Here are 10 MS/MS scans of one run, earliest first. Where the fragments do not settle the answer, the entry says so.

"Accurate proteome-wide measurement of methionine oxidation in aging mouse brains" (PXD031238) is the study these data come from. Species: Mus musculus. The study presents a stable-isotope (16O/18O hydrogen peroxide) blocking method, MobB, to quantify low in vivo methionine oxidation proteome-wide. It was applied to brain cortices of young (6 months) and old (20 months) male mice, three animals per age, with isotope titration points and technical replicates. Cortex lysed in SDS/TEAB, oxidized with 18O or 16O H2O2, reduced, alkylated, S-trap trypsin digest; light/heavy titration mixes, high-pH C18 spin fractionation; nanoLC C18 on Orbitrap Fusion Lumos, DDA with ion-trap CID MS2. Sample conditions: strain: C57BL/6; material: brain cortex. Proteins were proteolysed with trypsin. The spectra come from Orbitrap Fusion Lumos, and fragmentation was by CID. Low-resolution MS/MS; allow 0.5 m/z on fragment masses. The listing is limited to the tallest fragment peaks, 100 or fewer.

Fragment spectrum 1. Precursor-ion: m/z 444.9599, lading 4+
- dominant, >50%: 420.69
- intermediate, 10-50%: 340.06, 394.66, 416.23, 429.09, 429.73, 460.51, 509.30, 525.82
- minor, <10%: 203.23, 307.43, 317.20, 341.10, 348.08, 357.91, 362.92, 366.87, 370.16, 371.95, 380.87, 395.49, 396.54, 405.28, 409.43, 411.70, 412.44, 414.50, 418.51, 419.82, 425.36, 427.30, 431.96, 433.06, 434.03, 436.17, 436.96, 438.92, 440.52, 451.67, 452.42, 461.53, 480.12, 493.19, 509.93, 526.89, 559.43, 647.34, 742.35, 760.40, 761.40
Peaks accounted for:
y8++ 509.30
y13+++ 525.82
b3 +TTH 340.06
b7 760.40
b7++ 380.87
b8++ +P 429.09
b7-H2O 742.35
y8-H3PO4+++ or y7+++ 307.43
y8-H3PO4++ or y7++ 460.51
precursor-H3PO4++++ 420.69
b7 13C 761.40
Proposed sequence: TTHYGSLPQKS(+79.97)QHGR
Confidence: 80%
Lower-ranked matches: other [20%]
Neutral mass: 1775.810 Da

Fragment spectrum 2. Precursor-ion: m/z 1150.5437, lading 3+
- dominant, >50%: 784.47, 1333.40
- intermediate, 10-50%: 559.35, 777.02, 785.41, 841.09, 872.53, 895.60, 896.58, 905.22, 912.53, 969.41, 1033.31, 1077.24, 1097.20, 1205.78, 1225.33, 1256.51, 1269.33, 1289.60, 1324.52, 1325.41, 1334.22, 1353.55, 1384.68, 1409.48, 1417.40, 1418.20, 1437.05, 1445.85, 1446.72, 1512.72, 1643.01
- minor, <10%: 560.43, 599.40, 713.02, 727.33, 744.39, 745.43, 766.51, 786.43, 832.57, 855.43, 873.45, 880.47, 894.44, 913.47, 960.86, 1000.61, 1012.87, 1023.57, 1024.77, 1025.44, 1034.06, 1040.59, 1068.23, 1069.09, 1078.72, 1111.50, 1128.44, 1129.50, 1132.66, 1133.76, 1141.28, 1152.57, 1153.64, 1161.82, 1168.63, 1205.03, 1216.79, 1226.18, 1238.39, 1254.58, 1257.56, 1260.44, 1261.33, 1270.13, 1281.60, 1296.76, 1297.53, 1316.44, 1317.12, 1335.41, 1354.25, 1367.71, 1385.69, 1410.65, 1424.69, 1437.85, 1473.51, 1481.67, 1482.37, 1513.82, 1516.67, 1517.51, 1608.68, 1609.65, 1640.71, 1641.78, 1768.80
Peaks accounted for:
y5 559.35
y7 +PQ 784.47
y8 +Q 912.53
y9 +Q 1040.59
y10 +Q 1168.63
y11 +Q 1296.76
y12 +Q 1424.69
y13++ +Q 777.02
y14++ +Q 841.09
y15++ +Q 905.22
y16++ +Q 969.41
y17++ +Q 1033.31
y18++ +Q 1097.20
y20++ +QQ 1225.33
y21++ +Q 1289.60
y22++ +Q 1353.55
y23++ +Q 1417.40
y24++ +Q 1481.67
y25++ +A 1516.67
b8 744.39
b9 +Q 872.53
b10 +Q 1000.61
b11 +Q 1128.44
b12 +Q 1256.51
b13 +Q 1384.68
b14 +Q 1512.72
b15 +Q 1640.71
b16 +Q 1768.80
b19++ +QQQ 1077.24
b20++ +Q 1141.28
b22++ +QQ 1269.33
b23++ +Q 1333.40
b25++ +PQ 1445.85
y7-H2O 766.51
y8-H2O 894.44
y9-NH3 1023.57
b8-NH3 727.33
b9-NH3 855.43
b11-NH3 1111.50
b13-NH3 1367.71
b29-H2O++ 1643.01
y5 13C 560.43
y7 13C 785.41
b9 13C 873.45
y8 13C 913.47
b11 13C 1129.50
b12 13C 1257.56
b13 13C 1385.69
b14 13C 1513.82
b15 13C 1641.78
Proposed sequence: GSASNAQQQQQQQQQQQQQQQQQPQPDLSK with an M+1 precursor
Confidence: 75%
Lower-ranked matches: other [25%]
Neutral mass: 3448.609 Da (M+1 peak)

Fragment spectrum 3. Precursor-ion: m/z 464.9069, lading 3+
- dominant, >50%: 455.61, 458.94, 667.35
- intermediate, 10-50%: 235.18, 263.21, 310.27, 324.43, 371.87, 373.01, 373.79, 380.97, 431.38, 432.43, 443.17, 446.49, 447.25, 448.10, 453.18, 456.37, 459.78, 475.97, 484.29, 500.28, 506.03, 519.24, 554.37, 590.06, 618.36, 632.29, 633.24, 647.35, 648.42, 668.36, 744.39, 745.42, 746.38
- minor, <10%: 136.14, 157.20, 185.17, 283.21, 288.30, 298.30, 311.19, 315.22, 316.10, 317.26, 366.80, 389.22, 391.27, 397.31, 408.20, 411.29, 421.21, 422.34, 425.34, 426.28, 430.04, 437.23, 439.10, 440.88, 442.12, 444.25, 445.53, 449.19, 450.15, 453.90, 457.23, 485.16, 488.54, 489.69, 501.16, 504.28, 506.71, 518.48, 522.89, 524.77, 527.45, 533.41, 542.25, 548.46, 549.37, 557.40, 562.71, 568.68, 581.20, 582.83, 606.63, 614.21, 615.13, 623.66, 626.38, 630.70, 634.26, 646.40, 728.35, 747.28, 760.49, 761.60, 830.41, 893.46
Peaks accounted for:
y2 +YK 310.27
y4 +SS 484.29
y6 +LM(+15.99) 744.39
y7++ +F 446.49
y11++ 632.29
b4 443.17
b5 +G 500.28
b6 +F 647.35
b6++ 324.43
b7 +L 760.49
b7++ 380.97
b4-NH3 426.28
b7-H2O++ 371.87
Imm-Y 136.14
b4 13C 444.25
y4 13C 485.16
b5 13C 501.16
b6 13C 648.42
b7 13C 761.60
Proposed sequence: KVNTGFLM(+15.99)SSYK with an M+2 precursor
Confidence: 99%
Matched intensity: 21%
Neutral mass: 1391.699 Da (M+2 peak)

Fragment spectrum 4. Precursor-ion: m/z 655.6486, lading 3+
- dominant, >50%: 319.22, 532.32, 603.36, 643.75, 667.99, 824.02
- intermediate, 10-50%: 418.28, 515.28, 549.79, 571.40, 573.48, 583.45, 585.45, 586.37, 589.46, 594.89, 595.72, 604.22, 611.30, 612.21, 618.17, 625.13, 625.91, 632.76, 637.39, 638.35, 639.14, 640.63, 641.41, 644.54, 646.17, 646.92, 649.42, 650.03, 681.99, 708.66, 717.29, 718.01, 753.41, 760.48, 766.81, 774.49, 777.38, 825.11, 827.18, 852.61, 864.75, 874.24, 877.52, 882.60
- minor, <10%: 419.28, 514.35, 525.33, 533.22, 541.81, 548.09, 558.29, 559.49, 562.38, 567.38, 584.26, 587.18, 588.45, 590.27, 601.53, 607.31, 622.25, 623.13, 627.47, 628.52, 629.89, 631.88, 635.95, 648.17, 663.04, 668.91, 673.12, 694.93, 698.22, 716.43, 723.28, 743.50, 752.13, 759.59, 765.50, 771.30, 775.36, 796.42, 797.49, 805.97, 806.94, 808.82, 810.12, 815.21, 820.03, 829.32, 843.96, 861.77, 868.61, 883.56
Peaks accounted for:
y3 +GSR 319.22
y4 +V 418.28
y5 +N 532.32
y6 +A 603.36
y7 +I 716.43
y10++ +LHC(+47.98) 559.49
y11++ +A 594.89
y14++ +M(+15.99)GL 753.41
y15++ +F 827.18
y16++ +T 877.52
b5 607.31
b7 +GL 777.38
b10++ +ALH 549.79
b12++ +C(+47.98)I 681.99
b13++ +A 717.29
b14++ +N 774.49
b15++ +V 824.02
b16++ +G 852.61
y5-H2O 514.35
y5-NH3 515.28
y4 13C 419.28
y5 13C 533.22
y6 13C 604.22
Proposed sequence: NPTFM(+15.99)GLALHC(+47.98)IANVGSR
Confidence: 85%
Lower-ranked matches: other [15%]
Error: -0.2 ppm
Matched intensity: 37%
Neutral mass: 1963.924 Da

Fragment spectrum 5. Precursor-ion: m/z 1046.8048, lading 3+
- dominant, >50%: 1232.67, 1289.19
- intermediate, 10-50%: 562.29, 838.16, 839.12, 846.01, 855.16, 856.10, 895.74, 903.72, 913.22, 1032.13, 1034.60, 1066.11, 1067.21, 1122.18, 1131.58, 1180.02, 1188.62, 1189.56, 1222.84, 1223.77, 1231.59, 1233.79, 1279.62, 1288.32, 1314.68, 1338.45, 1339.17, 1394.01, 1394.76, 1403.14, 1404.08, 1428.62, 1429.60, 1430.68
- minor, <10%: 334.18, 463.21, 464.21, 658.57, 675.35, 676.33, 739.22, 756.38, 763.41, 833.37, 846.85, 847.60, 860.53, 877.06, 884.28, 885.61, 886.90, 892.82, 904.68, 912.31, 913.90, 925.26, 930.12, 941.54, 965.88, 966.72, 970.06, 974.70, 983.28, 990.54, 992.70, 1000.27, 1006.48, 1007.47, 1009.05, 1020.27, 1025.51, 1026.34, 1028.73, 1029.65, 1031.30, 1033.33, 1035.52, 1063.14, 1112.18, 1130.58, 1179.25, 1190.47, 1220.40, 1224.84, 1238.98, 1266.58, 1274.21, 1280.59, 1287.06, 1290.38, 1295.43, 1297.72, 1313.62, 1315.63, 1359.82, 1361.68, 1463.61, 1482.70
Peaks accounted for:
y5 658.57
y7 +SD 860.53
y16++ 913.22
y17++ +I 970.06
y20++ +EHG 1131.58
y22++ +SD 1232.67
y23++ +I 1289.19
y24++ +V 1338.45
y25++ +E 1403.14
b2 +FW 334.18
b3 +E 463.21
b4 +V 562.29
b5 +I 675.35
b8 +SDE 1006.48
b11 +HGI 1313.62
b12 +D 1428.62
b13++ +P 763.41
b23++ 1297.72
b24++ +Q 1361.68
b26++ +LE 1482.70
y6-NH3 756.38
y21-H2O++ 1180.02
y22-H2O++ 1223.77
Proposed sequence: FWEVISDEHGIDPTGTYHGDSDLQLER and a sodium ion in place of a proton (+21.982 Da), position not fixed by the fragments
Confidence: 90%
Neutral mass: 3137.393 Da

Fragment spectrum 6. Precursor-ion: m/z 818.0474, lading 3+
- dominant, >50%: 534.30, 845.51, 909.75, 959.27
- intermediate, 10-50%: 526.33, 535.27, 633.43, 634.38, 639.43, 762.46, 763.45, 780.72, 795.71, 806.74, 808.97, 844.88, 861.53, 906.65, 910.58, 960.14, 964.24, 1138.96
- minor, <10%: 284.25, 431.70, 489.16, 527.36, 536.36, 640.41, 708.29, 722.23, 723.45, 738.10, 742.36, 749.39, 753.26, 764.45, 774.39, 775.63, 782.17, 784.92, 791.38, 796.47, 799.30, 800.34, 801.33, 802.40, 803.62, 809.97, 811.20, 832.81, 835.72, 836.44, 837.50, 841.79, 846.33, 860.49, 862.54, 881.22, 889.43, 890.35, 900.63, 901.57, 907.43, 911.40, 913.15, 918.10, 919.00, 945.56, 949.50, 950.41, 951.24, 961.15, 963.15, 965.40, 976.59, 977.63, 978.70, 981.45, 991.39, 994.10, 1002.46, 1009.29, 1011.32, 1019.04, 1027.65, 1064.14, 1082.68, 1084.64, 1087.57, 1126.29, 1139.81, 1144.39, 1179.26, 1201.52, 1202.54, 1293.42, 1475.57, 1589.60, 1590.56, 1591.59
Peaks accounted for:
y4 534.30
y5 +V 633.43
y6 +E 762.46
y7 +V 861.53
y8 +D 976.59
y17++ 964.24
b3 +ALV 284.25
b5 +LE 526.33
b6 +L 639.43
b7 +C 742.36
b8 +C 845.51
y9-H2O 1087.57
b5 13C 527.36
y4 13C 535.27
y5 13C 634.38
b6 13C 640.41
b8 13C 846.33
y7 13C 862.54
y8 13C 977.63
Proposed sequence: ALVLELCCNDESGEDVEVPYVR
Confidence: 99%
Error: -3.8 ppm
Matched intensity: 34%
Neutral mass: 2451.120 Da

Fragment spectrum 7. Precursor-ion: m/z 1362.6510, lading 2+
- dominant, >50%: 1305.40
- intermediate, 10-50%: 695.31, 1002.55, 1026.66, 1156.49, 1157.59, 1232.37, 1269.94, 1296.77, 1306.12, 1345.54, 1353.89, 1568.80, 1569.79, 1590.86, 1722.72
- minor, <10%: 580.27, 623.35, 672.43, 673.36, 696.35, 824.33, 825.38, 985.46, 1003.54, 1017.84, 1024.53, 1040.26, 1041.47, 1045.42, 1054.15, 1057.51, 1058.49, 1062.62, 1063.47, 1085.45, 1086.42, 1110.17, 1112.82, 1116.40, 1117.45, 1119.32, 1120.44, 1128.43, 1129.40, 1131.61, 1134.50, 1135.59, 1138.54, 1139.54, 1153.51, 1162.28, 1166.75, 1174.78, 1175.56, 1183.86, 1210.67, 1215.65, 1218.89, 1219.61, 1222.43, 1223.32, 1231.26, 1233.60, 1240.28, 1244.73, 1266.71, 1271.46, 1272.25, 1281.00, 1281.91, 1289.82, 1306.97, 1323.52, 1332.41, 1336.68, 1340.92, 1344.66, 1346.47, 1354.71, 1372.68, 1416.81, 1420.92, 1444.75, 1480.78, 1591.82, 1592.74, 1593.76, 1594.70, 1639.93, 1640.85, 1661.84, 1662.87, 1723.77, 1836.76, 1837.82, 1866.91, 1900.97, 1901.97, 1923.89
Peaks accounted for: nothing assigned
Proposed sequence: no confident match
Neutral mass: 2723.287 Da

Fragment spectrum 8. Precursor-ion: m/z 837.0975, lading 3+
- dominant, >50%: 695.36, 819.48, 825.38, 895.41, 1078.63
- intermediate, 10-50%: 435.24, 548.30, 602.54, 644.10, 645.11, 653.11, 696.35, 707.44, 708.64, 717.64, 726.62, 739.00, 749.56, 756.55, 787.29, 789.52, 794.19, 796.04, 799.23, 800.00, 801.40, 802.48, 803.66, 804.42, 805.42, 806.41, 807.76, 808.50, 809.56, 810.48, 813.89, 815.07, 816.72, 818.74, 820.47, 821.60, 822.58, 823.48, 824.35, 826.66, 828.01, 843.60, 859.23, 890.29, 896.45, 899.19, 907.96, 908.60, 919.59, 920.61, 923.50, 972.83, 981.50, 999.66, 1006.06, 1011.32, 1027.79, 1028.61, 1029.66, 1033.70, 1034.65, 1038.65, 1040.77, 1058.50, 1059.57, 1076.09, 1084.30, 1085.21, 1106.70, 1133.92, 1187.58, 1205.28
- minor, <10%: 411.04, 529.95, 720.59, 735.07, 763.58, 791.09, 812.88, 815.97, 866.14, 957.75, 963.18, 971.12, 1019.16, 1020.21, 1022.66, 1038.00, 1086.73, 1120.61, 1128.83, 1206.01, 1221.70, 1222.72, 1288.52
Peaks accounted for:
y3 +HC(+47.98)K 435.24
y4 +L 548.30
y5 +F 695.36
y6 +E 824.35
y7 +A 895.41
y8 +Y 1058.50
y9 +E 1187.58
y10 +T 1288.52
y12++ +ST 739.00
y13++ +N 796.04
y17++ 1022.66
y19++ +LV 1128.83
b6 707.44
b8 +LV 919.59
b9 +N 1033.70
b10 +S 1120.61
b11 +T 1221.70
b13++ +TE 726.62
b14++ +Y 807.76
b15++ +A 843.60
b16++ +E 907.96
b17++ +F 981.50
b18++ +L 1038.00
b19++ +H 1106.70
b13-H2O++ 717.64
y5 13C 696.35
y7 13C 896.45
b8 13C 920.61
b9 13C 1034.65
y8 13C 1059.57
b11 13C 1222.72
Proposed sequence: RPLVLQLVNSTTEYAEFLHC(+47.98)K
Confidence: 85%
Lower-ranked matches: other [15%]
Error: +1.0 ppm
Matched intensity: 35%
Neutral mass: 2508.271 Da

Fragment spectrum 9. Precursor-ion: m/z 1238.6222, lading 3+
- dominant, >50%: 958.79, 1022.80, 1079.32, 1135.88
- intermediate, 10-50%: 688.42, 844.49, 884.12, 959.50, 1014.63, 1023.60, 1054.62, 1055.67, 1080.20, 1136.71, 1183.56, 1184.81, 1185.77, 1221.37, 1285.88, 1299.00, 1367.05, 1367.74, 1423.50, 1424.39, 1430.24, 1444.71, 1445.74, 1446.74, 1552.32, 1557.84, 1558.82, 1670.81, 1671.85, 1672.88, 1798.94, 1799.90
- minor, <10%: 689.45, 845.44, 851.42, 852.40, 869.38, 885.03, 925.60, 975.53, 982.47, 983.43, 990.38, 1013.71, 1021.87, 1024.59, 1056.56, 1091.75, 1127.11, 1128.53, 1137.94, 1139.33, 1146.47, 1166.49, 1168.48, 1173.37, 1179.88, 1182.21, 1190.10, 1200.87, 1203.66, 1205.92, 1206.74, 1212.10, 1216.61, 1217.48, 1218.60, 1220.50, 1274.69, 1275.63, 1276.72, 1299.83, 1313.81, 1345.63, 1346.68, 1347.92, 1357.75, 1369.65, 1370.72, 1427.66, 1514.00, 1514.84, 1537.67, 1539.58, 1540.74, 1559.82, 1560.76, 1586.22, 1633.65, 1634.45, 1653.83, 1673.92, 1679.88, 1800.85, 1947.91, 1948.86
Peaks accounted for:
y8 688.42
y10 +GV 844.49
y12 +PL 1054.62
y13 +E 1183.56
y15 +GE 1369.65
y19++ 884.12
b8 869.38
b9 +I 982.47
b11 +YE 1274.69
b12 +A 1345.63
b13 +V 1444.71
b14 +L 1557.84
b15 +L 1670.81
b16 +Q 1798.94
b8-H2O 851.42
y8 13C 689.45
y10 13C 845.44
y12 13C 1055.67
b11 13C 1275.63
b12 13C 1346.68
y15 13C 1370.72
b14 13C 1558.82
Proposed sequence: GLDYYTGVIYEAVLLQM(+15.99)PTQAGEEPLGVGSIAAGGR with an M+2 precursor
Confidence: 65%
Lower-ranked matches: GLDYYTGVIYEAVLLQ(+0.98)M(+15.99)PTQAGEEPLGVGSIAAGGR with an M+1 precursor [25%]
The 1 Da shift has two readings: isotope or deamidation.
Neutral mass: 3712.845 Da (M+2 peak)

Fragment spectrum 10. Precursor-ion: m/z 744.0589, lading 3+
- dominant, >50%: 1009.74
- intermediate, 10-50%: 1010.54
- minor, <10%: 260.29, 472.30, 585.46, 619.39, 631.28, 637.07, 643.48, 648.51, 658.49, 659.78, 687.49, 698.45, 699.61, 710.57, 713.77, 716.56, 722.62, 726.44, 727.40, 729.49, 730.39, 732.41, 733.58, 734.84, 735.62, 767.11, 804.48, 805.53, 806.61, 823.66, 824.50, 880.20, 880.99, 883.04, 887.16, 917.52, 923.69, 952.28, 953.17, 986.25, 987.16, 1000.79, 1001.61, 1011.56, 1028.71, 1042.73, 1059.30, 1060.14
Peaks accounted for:
y7 804.48
y13++ 767.11
y14++ +L 823.66
y17++ +GSL 952.28
y18++ +D 1009.74
y19++ +V 1059.30
b18++ 986.25
y6-H2O 729.49
y18-H2O++ 1000.79
y6-H2O 13C 730.39
y7 13C 805.53
Proposed sequence: LVDGSLLTLDTYLGQFPDIK, carrying a sodium ion in place of a proton (+21.982 Da) at an undetermined site
Confidence: 90%
Neutral mass: 2229.155 Da